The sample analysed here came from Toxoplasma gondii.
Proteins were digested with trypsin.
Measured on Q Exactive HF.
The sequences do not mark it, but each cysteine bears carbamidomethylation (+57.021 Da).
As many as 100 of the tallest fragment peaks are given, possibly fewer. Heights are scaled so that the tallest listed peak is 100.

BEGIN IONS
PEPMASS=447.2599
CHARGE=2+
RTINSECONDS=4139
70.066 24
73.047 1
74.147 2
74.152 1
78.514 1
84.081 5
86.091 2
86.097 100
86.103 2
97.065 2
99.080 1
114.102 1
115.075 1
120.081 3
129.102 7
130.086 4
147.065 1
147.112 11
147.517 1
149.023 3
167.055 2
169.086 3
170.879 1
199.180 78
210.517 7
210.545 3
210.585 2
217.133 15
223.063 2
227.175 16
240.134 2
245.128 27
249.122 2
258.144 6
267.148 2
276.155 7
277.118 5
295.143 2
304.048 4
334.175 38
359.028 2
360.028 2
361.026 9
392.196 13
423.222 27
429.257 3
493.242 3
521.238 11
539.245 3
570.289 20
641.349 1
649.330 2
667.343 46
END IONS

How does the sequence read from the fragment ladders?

The precursor m/z of 447.2599 at charge 2+ translates to a neutral mass of 892.505 Da.

The y series is read from the C-terminus and starts from water plus a proton (19.018):
y1 147.112: +128.094 = K
y2 276.155: +129.043 = E
y3 423.222: +147.067 = F
y4 570.289: +147.067 = F
y5 667.343: +97.054 = P
Last y -> MH+ (whole peptide): 226.17 = perhaps L/I + L/I

These singly charged ions give only part of the sequence: <226.17>PFFEK.

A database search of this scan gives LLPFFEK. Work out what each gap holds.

226.17 = LL (calculated 226.168)
Total: 892.506 Da calculated, 892.505 Da from the precursor.

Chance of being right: 99%
Peak labels: 70.07 -> Imm-P, 84.08 -> Imm-K-NH3, 86.10 -> Imm-L/I, 120.08 -> Imm-F, 129.10 -> y1-H2O, 130.09 -> y1-NH3, 147.11 -> y1, 199.18 -> a2, 217.13 -> int(PF-CO), 227.18 -> b2, 245.13 -> int(PF), 249.12 -> int(FE-CO), 258.14 -> y2-H2O, 267.15 -> int(FF-CO), 276.16 -> y2, 277.12 -> int(FE), 295.14 -> int(FF), 334.18 -> y5 2+, 392.20 -> int(PFF), 423.22 -> y3, 521.24 -> int(PFFE), 570.29 -> y4, 649.33 -> y5-H2O, 667.34 -> y5